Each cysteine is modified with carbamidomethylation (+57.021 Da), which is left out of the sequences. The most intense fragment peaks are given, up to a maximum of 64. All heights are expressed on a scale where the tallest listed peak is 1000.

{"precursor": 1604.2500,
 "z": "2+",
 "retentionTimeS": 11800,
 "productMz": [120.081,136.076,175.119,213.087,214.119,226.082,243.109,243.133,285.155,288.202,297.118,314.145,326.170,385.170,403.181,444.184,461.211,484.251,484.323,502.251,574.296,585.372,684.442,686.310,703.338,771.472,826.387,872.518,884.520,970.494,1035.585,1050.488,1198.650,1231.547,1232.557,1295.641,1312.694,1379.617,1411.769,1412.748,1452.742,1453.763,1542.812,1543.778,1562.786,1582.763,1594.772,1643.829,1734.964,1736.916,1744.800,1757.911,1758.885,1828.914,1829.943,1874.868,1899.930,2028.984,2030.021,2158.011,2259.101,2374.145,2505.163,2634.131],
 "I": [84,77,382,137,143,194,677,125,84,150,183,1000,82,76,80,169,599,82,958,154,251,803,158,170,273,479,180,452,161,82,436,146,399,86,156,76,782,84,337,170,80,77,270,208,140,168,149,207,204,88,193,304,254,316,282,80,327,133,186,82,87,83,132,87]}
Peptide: NQAFIEMN[Deamidated]TEEAANTMVNYYTSVTPVLR
Estimated probability: 0.90
Other possibilities: NQAFIEMNTEEAANTMVNYYTSVTPVLR at M+1 [0.05]
Deamidation and a 13C precursor both add about 1 Da.
Modifications: deamidation on N8
Precursor mass error: -1.4 ppm
Protein match: Polypyrimidine tract-binding protein 1 (PTBP1, P26599)
Measured neutral mass: 3206.485 Da
Residues whose order the peaks leave open: N1-Q2, P25-V26
Annotated peaks (top candidate): b3 (314.145), y4 (484.323), y5 (585.372), y11 (1312.694), b2 (243.109), b4 (461.211), y7 (771.472), y8 (872.518), y9 (1035.585), y10 (1198.650), y1 (175.119), y12 (1411.769), y17 (1899.930), y16 (1828.914), y15 (1757.911), b6 (703.338), y13 (1542.812), b5 (574.296), y14 (1643.829), b2-NH3 (226.082), b3-NH3 (297.118), b6-NH3 (686.310), b4-NH3 (444.184), y6 (684.442), y2 (288.202), int VN (214.119), y18 (2028.984), y22 (2505.163), int IE (243.133), y20 (2259.101), F immonium (120.081), y21 (2374.145), y19 (2158.011), Y immonium (136.076), y11-NH3 (1295.641)

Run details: organism=Homo sapiens. Conditions of this sample: run type: fraction series; strain: HEK293; material: cells; dose: 250 µg peptide; fraction: 02. Protease for the digest: trypsin. How were the ions fragmented? By HCD.